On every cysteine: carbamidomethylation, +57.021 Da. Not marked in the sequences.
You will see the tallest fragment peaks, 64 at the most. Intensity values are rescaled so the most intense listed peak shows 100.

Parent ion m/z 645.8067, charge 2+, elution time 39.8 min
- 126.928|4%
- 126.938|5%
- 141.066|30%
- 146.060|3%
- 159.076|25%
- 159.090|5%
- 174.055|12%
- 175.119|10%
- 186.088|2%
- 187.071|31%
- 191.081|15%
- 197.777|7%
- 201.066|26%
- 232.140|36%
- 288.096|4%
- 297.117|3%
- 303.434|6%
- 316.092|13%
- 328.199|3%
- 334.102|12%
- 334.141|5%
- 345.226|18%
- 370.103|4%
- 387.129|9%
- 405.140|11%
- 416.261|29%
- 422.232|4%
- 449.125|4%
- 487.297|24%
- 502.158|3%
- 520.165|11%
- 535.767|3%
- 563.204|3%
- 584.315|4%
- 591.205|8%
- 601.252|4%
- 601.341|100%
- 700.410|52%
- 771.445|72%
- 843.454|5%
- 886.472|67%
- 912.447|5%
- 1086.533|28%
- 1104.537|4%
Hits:
1. ADW(diox)DAVNAAIGR | weak, 45%
2. ADW(diox)DAVNAALGR | weak, 45%
I/L variants: identical fragment masses.
Annotation (top candidate): 601.341 -> y6, 771.445 -> y8, 886.472 -> y9, 700.410 -> y7, 232.140 -> y2, 187.071 -> b2, 416.261 -> y4, 1086.533 -> y10-H2O, 159.076 -> a2, 487.297 -> y5, 345.226 -> y3, 334.102 -> internal DW(diox), 520.165 -> b4, 405.140 -> b3, 175.119 -> y1, 387.129 -> b3-H2O, 591.205 -> b5, 159.090 -> Imm-W, 584.315 -> y6-NH3, 1104.537 -> y10, 563.204 -> a5, 328.199 -> y3-NH3, 502.158 -> b4-H2O, 186.088 -> internal NA

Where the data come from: The digest was prepared with trypsin. Fragmentation was carried out by HCD.